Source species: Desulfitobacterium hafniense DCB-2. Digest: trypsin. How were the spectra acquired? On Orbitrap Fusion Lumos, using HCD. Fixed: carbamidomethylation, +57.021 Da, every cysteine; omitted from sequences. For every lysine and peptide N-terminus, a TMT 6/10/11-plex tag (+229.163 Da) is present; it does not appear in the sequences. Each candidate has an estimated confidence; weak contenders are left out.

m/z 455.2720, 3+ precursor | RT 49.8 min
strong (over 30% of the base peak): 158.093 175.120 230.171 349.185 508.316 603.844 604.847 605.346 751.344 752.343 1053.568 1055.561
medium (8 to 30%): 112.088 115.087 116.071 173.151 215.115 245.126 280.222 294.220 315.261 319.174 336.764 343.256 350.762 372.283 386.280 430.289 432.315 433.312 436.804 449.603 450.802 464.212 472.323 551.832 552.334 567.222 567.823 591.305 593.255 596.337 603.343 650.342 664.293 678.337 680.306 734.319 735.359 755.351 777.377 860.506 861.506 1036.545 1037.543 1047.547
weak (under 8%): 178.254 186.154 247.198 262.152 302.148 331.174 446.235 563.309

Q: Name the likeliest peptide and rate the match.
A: KLAEDSSR (99%)

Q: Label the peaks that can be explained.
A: y(1) (175.120) | y(2) (262.152) | y(3) (349.185) | y(4) (464.212) | y(5) (593.255) | y(6) (664.293) | y(7) (777.377) | b(1)^2 (294.220) | b(2)^2 (350.762) | b(3)^2 (386.280) | b(4)^2 (450.802) | b(5)^2 (508.316) | b(6)^2 (551.832) | y(1)-NH3 (158.093) | y(2)-NH3 (245.126) | y(3)-H2O (331.174) | immonium R-NH3 (112.088) | tag ion (230.171) | b(6)^2 iso1 (552.334)

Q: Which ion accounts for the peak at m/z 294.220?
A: m/z 294.220 is assigned as b(1)^2, that is, the first residue (K), charge 2+.

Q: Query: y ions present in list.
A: y1, y2, y3, y4, y5, y6 and y7.

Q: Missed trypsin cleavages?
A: Yes, 1: after K1.

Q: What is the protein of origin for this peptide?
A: Methyl-accepting chemotaxis sensory transducer (Dhaf_4516, B8FWL9), residues 217 to 224.